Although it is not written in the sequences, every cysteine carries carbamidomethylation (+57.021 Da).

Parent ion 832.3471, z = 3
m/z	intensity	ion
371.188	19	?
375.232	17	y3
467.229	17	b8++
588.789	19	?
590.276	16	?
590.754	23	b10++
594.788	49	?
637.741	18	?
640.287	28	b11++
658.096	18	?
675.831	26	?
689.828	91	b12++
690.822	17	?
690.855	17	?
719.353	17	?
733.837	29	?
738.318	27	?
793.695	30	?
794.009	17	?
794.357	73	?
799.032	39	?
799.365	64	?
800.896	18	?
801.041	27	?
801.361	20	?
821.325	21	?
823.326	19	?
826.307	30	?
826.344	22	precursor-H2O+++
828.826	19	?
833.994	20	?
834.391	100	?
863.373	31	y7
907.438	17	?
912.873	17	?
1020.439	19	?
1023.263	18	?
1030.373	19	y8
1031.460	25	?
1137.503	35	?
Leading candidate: RLPQDHADSCVVSS[+79.9663]DDEELSR
Probability correct: 75%
Next best: RLPQDHADSCVVS[+79.9663]SDDEELSR [15%]
Organism: Homo sapiens; Neutral mass: 2494.019 Da

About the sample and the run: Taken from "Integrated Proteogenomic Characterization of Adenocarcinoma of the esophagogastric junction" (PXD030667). Organism: Homo sapiens. For digestion, trypsin was used. The mass spectrometer was autoflex.